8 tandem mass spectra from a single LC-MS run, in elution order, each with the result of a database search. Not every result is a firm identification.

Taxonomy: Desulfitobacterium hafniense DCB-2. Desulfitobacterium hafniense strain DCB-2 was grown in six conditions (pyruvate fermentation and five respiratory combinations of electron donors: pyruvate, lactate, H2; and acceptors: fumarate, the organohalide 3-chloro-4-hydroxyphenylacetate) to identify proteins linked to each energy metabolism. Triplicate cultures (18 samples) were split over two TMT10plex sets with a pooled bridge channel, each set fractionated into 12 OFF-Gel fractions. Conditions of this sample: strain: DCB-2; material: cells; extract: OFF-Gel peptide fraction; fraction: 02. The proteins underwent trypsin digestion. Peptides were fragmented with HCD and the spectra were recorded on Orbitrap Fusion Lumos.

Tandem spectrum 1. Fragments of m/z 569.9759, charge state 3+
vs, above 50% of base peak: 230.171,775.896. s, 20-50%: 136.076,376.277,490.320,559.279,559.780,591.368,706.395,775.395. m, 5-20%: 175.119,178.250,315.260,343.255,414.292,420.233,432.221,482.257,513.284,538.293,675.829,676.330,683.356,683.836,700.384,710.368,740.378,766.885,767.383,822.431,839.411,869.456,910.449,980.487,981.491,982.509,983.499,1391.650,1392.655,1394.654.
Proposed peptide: (+229.16)-LAGDD(-18.01)RYDTNK(+229.16), tentative, 45% or (+229.16)-LAGD(-18.01)DRYDTNK(+229.16), tentative, 45%
Localization is not certain.
Species: Desulfitobacterium hafniense
Neutral mass: 1706.906 Da
Assignments (best match): 136.076 (Imm-Y) | 230.171 (tag ion) | 315.260 (a1) | 343.255 (b1) | 376.277 (y1) | 414.292 (b2) | 420.233 (b6++) | 490.320 (y2) | 513.284 (y6++) | 559.279 (b8++) | 559.780 (b8++ 13C) | 591.368 (y3) | 683.356 (b5) | 706.395 (y4) | 822.431 (b6-NH3) | 869.456 (y5)

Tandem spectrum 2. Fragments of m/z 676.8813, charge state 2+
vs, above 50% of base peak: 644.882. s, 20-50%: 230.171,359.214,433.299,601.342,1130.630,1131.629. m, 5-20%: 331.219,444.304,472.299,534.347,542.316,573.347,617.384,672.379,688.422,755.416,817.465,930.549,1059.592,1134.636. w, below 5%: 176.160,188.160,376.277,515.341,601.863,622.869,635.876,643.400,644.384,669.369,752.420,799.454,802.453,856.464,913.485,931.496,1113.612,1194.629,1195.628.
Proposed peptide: (+229.16)-Q(+0.98)LEAM(+15.99)TGK(+229.16), confident, 99%
PTMs: a TMT 6/10/11-plex tag on the N-terminus, deamidation on Q1, oxidation on M5 and a TMT 6/10/11-plex tag on K8
Calculated mass: 1351.7423 Da
Precursor mass error: +4.2 ppm
Matched intensity: 73%
Species: Desulfitobacterium hafniense
Neutral mass: 1351.748 Da
Residues the ladder does not order: none
Assignments: 230.171 (tag ion) | 331.219 (a1) | 359.214 (b1) | 376.277 (y1) | 433.299 (y2) | 444.304 (a2) | 472.299 (b2) | 534.347 (y3) | 573.347 (a3) | 601.342 (b3) | 617.384 (y4-CH4SO) | 644.384 (a4) | 644.882 (precursor-CH4SO++) | 672.379 (b4) | 688.422 (y5-CH4SO) | 752.420 (y5) | 755.416 (b5-CH4SO) | 817.465 (y6-CH4SO) | 856.464 (b6-CH4SO) | 913.485 (b7-CH4SO) | 930.549 (y7-CH4SO)

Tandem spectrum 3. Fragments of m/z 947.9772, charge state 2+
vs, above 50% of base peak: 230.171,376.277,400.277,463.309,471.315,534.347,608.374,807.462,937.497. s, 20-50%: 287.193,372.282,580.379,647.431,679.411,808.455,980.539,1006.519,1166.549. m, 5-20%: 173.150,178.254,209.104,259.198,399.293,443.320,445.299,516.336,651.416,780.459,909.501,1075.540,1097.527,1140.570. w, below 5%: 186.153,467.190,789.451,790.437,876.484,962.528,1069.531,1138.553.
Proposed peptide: (+229.16)-GIAHAEEC(+47.98)C(+57.02)LASK(+229.16), fairly confident, 90%
PTMs: a TMT 6/10/11-plex tag on the N-terminus, trioxidation on C8, carbamidomethylation on C9 and a TMT 6/10/11-plex tag on K13
Calculated mass: 1893.9330 Da
Precursor mass error: +3.6 ppm
Matched intensity: 86%
Species: Desulfitobacterium hafniense
Neutral mass: 1893.940 Da
Residues the ladder does not order: none
Assignments: 209.104 (int. AH) | 230.171 (tag ion) | 259.198 (a1) | 287.193 (b1) | 372.282 (a2) | 376.277 (y1) | 400.277 (b2) | 443.320 (a3) | 445.299 (y2-H2O) | 463.309 (y2) | 467.190 (int. HAEE) | 471.315 (b3) | 516.336 (y3-H2O) | 534.347 (y3) | 580.379 (a4) | 608.374 (b4) | 647.431 (y4) | 651.416 (a5) | 679.411 (b5) | 780.459 (a6) | 789.451 (y5-H2O) | 790.437 (b6-H2O) | 807.462 (y5) | 808.455 (b6) | 909.501 (a7) | 937.497 (b7)

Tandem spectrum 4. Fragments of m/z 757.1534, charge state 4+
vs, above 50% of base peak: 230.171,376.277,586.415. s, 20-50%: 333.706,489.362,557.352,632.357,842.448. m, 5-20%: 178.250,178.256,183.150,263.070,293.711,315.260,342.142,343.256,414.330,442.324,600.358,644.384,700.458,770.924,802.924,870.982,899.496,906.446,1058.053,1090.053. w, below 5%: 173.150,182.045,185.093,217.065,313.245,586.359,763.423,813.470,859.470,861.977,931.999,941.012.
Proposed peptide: (+229.16)-LVDSM(+31.99)DK(+229.16)PGGNISGTTDM(+15.99)NPIK(+229.16), fairly confident, 85% or none of these, doubtful, 15%
PTMs: a TMT 6/10/11-plex tag on the N-terminus, dioxidation on M5, a TMT 6/10/11-plex tag on K7, oxidation on M18 and a TMT 6/10/11-plex tag on K22
Calculated mass: 3024.5716 Da
Precursor mass error: +4.2 ppm
Matched intensity: 63%
Species: Desulfitobacterium hafniense
Neutral mass: 3024.584 Da
Residues the ladder does not order: M5-N11, S13-D17
Assignments: 230.171 (tag ion) | 263.070 (int. DM(+15.99)) | 293.711 (y3++) | 315.260 (a1) | 343.256 (b1) | 376.277 (y1) | 414.330 (a2) | 442.324 (b2) | 489.362 (y2) | 557.352 (b3) | 586.415 (y3) | 644.384 (b4) | 700.458 (y4) | 802.924 (b11++) | 859.470 (b12++) | 1090.053 (b17++)

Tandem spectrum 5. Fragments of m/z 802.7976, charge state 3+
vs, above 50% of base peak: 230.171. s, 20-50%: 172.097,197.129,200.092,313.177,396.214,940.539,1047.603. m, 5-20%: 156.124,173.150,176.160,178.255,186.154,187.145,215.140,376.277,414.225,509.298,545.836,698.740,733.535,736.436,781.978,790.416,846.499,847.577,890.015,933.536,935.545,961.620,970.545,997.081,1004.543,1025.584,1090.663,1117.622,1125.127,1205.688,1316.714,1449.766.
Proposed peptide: (+229.16)-VITLTSEK(+100.02)DENNK(+229.16)K(+229.16), doubtful, 30% or none of these, leaning, 70%
Neutral mass: 2405.371 Da
Assignments: 230.171 (tag ion) | 376.277 (y1) | 545.836 (y5++) | 733.535 (y2) | 847.577 (y3) | 961.620 (y4) | 1090.663 (y5) | 1205.688 (y6) | 1316.714 (b9)

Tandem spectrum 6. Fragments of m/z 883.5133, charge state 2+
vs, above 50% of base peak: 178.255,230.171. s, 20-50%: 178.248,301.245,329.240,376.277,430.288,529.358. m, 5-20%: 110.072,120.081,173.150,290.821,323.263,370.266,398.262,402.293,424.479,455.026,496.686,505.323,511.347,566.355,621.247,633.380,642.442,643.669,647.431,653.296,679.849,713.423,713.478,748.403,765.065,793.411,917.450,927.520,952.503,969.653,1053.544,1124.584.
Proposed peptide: (+229.16)-VTVIATGFDQQ(+0.98)K(+229.16), fairly confident, 95% or (+229.16)-VTVIATGFDQ(+0.98)QK(+229.16), doubtful, 5%
Localization is not certain.
PTMs: a TMT 6/10/11-plex tag on the N-terminus, deamidation on Q11 and a TMT 6/10/11-plex tag on K12
Calculated mass: 1765.0027 Da
Precursor mass error: +5.3 ppm
Matched intensity: 58%
Species: Desulfitobacterium hafniense
Neutral mass: 1765.012 Da
Residues the ladder does not order: G7-F8
Assignments (best match): 120.081 (Imm-F) | 230.171 (tag ion) | 301.245 (a1) | 329.240 (b1) | 376.277 (y1) | 402.293 (a2) | 430.288 (b2) | 505.323 (y2) | 511.347 (b3-H2O) | 529.358 (b3) | 633.380 (y3) | 642.442 (b4) | 713.478 (b5) | 748.403 (y4) | 952.503 (y6) | 1053.544 (y7) | 1124.584 (y8)

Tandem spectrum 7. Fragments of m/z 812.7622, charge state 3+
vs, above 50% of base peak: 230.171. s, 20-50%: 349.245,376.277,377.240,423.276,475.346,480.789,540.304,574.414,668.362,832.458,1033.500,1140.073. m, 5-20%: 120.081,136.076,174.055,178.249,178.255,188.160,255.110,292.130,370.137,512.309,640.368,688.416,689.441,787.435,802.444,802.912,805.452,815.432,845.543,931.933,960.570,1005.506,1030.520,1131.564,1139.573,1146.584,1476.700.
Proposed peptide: (+229.16)-FYQFW(+31.99)INTDDRDVVK(+229.16), fairly confident, 90%
PTMs: a TMT 6/10/11-plex tag on the N-terminus, dioxidation on W5 and a TMT 6/10/11-plex tag on K15
Calculated mass: 2435.2527 Da
Precursor mass error: +4.9 ppm
Matched intensity: 79%
Species: Desulfitobacterium hafniense
Neutral mass: 2435.265 Da
Residues the ladder does not order: N7-D9
Assignments: 120.081 (Imm-F) | 136.076 (Imm-Y) | 230.171 (tag ion) | 292.130 (int. YQ) | 349.245 (a1) | 376.277 (y1) | 377.240 (b1) | 423.276 (y5++) | 475.346 (y2) | 480.789 (y6++) | 512.309 (a2) | 540.304 (b2) | 574.414 (y3) | 640.368 (a3) | 668.362 (b3) | 689.441 (y4) | 787.435 (a4) | 802.912 (y11-NH3++) | 815.432 (b4) | 845.543 (y5) | 931.933 (b12++) | 960.570 (y6) | 1005.506 (a5) | 1030.520 (y14++) | 1033.500 (b5) | 1146.584 (b6) | 1476.700 (b9)

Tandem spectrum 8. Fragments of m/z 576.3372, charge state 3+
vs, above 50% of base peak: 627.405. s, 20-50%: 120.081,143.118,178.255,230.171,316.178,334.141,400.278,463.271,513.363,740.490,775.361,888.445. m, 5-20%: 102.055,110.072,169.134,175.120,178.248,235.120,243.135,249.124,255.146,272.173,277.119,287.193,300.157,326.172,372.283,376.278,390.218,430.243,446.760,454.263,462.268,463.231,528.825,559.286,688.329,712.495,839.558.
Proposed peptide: (+229.16)-GIINLVISEEGTPR, confident, 99%
PTMs: a TMT 6/10/11-plex tag on the N-terminus
Calculated mass: 1725.9828 Da
Precursor mass error: +4.0 ppm
Matched intensity: 56%
Species: Desulfitobacterium hafniense
Neutral mass: 1725.990 Da
Residues the ladder does not order: G11-T12
Assignments: 102.055 (Imm-E) | 175.120 (y1) | 230.171 (tag ion) | 255.146 (y2-NH3) | 272.173 (y2) | 287.193 (b1) | 372.283 (a2) | 400.278 (b2) | 430.243 (y4) | 513.363 (b3) | 559.286 (y5) | 627.405 (b4) | 688.329 (y6) | 712.495 (a5) | 740.490 (b5) | 775.361 (y7) | 839.558 (b6) | 888.445 (y8)